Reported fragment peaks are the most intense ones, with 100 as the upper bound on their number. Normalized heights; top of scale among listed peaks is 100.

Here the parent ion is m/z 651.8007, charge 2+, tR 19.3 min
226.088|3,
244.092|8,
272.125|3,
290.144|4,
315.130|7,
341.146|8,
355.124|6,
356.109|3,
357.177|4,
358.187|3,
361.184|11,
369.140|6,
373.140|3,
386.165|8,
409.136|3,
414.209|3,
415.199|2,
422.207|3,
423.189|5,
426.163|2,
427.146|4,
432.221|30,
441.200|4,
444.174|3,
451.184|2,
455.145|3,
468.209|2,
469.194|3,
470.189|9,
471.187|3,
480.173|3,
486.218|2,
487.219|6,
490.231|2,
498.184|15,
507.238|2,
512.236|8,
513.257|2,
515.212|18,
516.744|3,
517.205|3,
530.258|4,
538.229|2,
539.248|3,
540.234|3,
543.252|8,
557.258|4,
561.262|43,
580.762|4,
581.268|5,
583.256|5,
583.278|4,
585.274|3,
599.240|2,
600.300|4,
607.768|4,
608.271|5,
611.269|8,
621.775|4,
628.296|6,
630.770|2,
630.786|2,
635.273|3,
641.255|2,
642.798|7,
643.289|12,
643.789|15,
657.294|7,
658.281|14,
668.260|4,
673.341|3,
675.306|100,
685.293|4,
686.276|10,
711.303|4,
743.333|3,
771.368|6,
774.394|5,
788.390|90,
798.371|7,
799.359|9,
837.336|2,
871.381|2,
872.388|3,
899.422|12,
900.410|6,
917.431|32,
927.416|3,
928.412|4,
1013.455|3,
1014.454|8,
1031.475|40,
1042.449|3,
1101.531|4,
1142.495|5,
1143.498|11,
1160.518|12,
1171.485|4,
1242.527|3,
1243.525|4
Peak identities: 244.092 EN internal | 272.125 b3 | 290.144 y2 | 315.130 AEN internal | 357.177 NEL internal | 361.184 y3 | 369.140 b4-NH3 | 386.165 b4 | 414.209 y4-H2O | 415.199 y4-NH3 | 432.221 y4 | 444.174 AENE internal | 486.218 ENEL internal | 498.184 b5-NH3 | 507.238 y9-H2O++ | 515.212 b5 | 543.252 y5-H2O | 561.262 y5 | 580.762 y10++ | 581.268 y10++ 13C | 600.300 a6 | 607.768 y11-NH3++ | 608.271 y11-NH3++ 13C | 611.269 b6-NH3 | 628.296 b6 | 642.798 p-H2O++ | 643.289 p-NH3++ | 643.789 p-NH3++ 13C | 657.294 y6-H2O | 658.281 y6-NH3 | 675.306 y6 | 771.368 y7-NH3 | 788.390 y7 | 871.381 b8 | 899.422 y8-H2O | 900.410 y8-NH3 | 917.431 y8 | 1013.455 b10 | 1014.454 y9-NH3 | 1031.475 y9 | 1143.498 y10-NH3 | 1160.518 y10
Potential peptides:
1) AAENELNEAADR, near certain
Chemical formula: C51H83N17O23 | Theoretical neutral mass: 1301.5848 Da | Share of listed intensity explained: 73%

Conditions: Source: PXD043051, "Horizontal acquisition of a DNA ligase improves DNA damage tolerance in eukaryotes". Organism(s): Adineta vaga. Cleavage enzyme: trypsin. Source instrument: timsTOF Pro.